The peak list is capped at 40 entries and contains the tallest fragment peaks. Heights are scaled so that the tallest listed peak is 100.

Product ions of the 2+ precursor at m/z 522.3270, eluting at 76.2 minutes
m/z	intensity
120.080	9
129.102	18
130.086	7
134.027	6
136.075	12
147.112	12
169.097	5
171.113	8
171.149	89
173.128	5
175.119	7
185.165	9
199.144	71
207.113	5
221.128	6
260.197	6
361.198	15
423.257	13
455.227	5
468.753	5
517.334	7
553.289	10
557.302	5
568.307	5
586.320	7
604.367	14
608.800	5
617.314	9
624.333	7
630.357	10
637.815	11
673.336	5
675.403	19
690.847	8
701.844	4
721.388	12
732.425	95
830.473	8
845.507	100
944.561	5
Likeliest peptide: VVIGASGSIIK
Estimated probability: 99%
Calculated monoisotopic mass: 1042.6386 Da
Mass error: +0.8 ppm
Share of listed intensity explained: 70%
Cleavages seen: 7 of 10
From protein: UPF0597 protein WMQ36_21230 (WMQ36_21230, A0ABV1DAV3)
Location: 49-59
Protein's organism: Enterocloster hominis
Precursor neutral mass: 1042.639 Da
Peak annotations:
120.080	9	none
129.102	18	y1-H2O+
130.086	7	y1-NH3+
134.027	6	none
136.075	12	none
147.112	12	y1+
169.097	5	none
171.113	8	int IG
171.149	89	a2+
173.128	5	none
175.119	7	none
185.165	9	none
199.144	71	b2+
207.113	5	none
221.128	6	none
260.197	6	y2+
361.198	15	none
423.257	13	y9++
455.227	5	none
468.753	5	none
517.334	7	y5+
553.289	10	none
557.302	5	none
568.307	5	none
586.320	7	none
604.367	14	y6+
608.800	5	none
617.314	9	none
624.333	7	none
630.357	10	none
637.815	11	none
673.336	5	none
675.403	19	y7+
690.847	8	none
701.844	4	none
721.388	12	none
732.425	95	y8+
830.473	8	none
845.507	100	y9+
944.561	5	none

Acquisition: Recorded for this sample: material: cell lysate; treatment: vehicle (DMSO); time: 4 h. Protease: trypsin. Run on Orbitrap Fusion.